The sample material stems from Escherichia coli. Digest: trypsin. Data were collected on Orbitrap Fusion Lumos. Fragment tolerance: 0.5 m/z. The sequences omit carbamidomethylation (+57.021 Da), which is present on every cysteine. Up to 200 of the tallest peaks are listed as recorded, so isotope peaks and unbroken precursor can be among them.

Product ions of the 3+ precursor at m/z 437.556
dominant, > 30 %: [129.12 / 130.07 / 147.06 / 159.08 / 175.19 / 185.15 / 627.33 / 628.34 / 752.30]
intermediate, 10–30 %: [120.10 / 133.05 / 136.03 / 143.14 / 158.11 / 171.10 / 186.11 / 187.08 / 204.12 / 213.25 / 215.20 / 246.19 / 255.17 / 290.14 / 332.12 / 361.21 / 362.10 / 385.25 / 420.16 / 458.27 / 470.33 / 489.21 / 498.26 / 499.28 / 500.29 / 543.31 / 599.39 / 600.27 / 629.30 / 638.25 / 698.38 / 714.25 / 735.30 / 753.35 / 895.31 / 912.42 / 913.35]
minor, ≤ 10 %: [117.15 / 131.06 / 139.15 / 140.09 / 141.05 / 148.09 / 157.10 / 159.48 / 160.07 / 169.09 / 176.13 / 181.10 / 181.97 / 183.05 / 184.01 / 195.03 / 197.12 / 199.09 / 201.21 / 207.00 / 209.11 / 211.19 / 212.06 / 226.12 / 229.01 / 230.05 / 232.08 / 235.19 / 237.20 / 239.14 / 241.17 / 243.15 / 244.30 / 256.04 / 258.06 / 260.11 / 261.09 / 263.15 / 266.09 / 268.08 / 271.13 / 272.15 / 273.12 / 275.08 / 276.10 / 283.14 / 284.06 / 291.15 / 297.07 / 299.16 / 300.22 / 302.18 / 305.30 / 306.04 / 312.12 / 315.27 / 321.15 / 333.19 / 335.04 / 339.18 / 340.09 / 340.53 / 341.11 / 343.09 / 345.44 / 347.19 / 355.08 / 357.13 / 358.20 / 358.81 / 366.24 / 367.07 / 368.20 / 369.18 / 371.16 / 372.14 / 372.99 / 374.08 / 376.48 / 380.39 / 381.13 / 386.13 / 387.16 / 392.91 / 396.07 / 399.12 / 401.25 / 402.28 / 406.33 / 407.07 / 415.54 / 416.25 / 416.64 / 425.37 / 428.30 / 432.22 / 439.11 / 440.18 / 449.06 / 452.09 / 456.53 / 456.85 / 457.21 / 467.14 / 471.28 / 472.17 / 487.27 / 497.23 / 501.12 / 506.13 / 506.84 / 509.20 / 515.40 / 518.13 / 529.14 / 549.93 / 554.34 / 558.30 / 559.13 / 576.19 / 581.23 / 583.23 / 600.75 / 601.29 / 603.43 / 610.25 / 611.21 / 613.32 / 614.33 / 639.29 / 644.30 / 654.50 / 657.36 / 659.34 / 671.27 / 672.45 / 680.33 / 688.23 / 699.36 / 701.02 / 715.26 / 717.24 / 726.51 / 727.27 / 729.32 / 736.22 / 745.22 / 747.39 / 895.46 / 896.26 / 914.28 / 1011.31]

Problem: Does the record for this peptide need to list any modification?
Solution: None.

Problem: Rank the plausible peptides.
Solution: SVIVCNGYKDR
Confidence: 99%
Alternatives: none

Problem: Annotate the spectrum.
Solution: 159.08 is a2; 175.19 is y1; 752.30 is y6; 912.42 is y7; 187.08 is b2; 638.25 is y5; 290.14 is y2; 136.03 is Y immonium; 895.31 is y7-NH3; 158.11 is y1-NH3; 735.30 is y6-NH3; 753.35 is y6 M+1; 913.35 is y7 M+1; 157.10 is y1-H2O; 456.85 is y7++; 272.15 is a3 or y2-H2O; 169.09 is b2-H2O; 639.29 is y5 M+1; 581.23 is y4; 736.22 is y6-NH3 M+1

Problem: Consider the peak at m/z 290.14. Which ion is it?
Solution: The peak at m/z 290.14 is the ion y2, which here means the last 2 residues (DR), charge 1+.